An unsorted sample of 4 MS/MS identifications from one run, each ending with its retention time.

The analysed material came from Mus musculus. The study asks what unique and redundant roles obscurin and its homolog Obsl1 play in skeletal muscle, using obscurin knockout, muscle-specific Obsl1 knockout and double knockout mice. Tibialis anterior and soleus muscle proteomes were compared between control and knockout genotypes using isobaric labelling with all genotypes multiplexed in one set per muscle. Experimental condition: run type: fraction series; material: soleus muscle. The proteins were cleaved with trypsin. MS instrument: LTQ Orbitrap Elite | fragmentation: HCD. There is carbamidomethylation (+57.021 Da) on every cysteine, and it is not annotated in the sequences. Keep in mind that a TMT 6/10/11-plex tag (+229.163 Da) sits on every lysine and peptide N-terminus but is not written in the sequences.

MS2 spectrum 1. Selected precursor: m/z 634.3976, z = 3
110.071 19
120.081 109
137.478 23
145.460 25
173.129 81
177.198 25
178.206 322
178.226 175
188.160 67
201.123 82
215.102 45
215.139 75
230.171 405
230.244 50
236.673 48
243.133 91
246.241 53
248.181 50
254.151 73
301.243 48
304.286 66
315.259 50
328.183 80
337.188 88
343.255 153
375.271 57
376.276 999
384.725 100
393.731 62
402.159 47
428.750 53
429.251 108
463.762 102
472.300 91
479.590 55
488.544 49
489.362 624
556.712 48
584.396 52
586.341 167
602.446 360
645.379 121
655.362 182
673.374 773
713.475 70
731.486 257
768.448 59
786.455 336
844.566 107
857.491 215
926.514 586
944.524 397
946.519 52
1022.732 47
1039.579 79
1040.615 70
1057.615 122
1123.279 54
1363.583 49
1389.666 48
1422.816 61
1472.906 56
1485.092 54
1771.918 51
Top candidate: IENSLASLLELLK - 99%
Explained peaks: [(376.276, "y(1)"), (489.362, "y(2)"), (602.446, "y(3)"), (731.486, "y(4)"), (844.566, "y(5)"), (343.255, "b(1)"), (472.300, "b(2)"), (586.341, "b(3)"), (673.374, "b(4)"), (786.455, "b(5)"), (857.491, "b(6)"), (944.524, "b(7)"), (1057.615, "b(8)"), (236.673, "y(2)-NH3^2+"), (713.475, "y(4)-H2O"), (655.362, "b(4)-H2O"), (768.448, "b(5)-H2O"), (926.514, "b(7)-H2O"), (315.259, "a(1)"), (645.379, "a(4)"), (173.129, "internal SL-CO"), (201.123, "internal SL"), (215.139, "internal LE-CO"), (243.133, "internal LE"), (230.171, "intact tag")]
tR = 82.9 min

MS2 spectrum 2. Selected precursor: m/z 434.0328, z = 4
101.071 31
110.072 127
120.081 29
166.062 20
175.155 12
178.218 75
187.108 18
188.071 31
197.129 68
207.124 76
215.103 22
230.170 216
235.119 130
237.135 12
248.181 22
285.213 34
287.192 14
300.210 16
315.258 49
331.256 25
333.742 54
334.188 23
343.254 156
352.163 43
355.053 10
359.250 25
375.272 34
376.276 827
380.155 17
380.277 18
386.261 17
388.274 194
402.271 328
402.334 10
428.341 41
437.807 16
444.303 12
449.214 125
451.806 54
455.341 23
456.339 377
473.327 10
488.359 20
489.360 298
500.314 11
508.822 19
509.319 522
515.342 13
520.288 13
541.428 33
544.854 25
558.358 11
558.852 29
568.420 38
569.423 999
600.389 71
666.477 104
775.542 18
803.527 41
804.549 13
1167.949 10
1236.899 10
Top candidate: LILPHVDVQLK - 99%
Explained peaks: [(376.276, "y(1)"), (489.360, "y(2)"), (343.254, "b(1)"), (456.339, "b(2)"), (569.423, "b(3)"), (666.477, "b(4)"), (803.527, "b(5)"), (402.271, "b(5)^2+"), (451.806, "b(6)^2+"), (509.319, "b(7)^2+"), (558.852, "b(8)^2+"), (359.250, "y(1)-NH3"), (600.389, "y(3)-NH3"), (500.314, "b(7)-H2O^2+"), (315.258, "a(1)"), (428.341, "a(2)"), (541.428, "a(3)"), (775.542, "a(5)"), (187.108, "internal VD-CO"), (207.124, "internal PH-CO"), (215.103, "internal VD"), (235.119, "internal PH"), (237.135, "internal HV"), (334.188, "internal PHV"), (352.163, "internal HVD"), (449.214, "internal PHVD"), (101.071, "Q immonium"), (110.072, "H immonium"), (230.170, "intact tag")]
tR = 69.2 min

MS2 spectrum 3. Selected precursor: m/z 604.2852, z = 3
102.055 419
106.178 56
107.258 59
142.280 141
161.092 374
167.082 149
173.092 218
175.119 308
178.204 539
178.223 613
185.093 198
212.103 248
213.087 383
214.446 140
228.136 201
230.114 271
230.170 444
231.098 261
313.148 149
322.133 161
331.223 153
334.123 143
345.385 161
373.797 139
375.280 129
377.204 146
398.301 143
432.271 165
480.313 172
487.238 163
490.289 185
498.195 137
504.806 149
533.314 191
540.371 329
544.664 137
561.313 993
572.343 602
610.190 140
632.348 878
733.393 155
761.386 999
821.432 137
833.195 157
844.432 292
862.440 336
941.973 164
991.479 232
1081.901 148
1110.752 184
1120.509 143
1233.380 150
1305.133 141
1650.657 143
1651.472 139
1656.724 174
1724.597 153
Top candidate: TTEAETEETQTAEAA - 99%
Explained peaks: [(161.092, "y(2)"), (331.223, "b(1)"), (432.271, "b(2)"), (561.313, "b(3)"), (632.348, "b(4)"), (761.386, "b(5)"), (862.440, "b(6)"), (991.479, "b(7)"), (1120.509, "b(8)"), (844.432, "b(6)-H2O"), (533.314, "a(3)"), (733.393, "a(5)"), (102.055, "E immonium"), (230.170, "intact tag")]
tR = 17.8 min

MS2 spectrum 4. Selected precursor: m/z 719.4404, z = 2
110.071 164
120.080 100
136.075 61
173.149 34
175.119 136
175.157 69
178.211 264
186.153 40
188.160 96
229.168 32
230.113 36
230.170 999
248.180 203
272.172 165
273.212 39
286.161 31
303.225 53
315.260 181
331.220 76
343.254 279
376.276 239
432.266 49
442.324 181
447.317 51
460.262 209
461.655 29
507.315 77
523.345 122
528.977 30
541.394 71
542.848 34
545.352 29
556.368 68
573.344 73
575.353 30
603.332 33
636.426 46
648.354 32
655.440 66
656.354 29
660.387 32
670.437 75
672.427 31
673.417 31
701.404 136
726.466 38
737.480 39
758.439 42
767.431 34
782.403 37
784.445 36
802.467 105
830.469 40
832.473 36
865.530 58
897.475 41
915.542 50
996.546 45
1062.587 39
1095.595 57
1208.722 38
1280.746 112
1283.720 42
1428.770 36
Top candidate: TEIQTIFK - 99%
Explained peaks: [(376.276, "y(1)"), (523.345, "y(2)"), (636.426, "y(3)"), (737.480, "y(4)"), (865.530, "y(5)"), (331.220, "b(1)"), (460.262, "b(2)"), (573.344, "b(3)"), (701.404, "b(4)"), (802.467, "b(5)"), (915.542, "b(6)"), (1062.587, "b(7)"), (784.445, "b(5)-H2O"), (303.225, "a(1)"), (432.266, "a(2)"), (545.352, "a(3)"), (120.080, "F immonium"), (230.170, "intact tag")]
tR = 51.9 min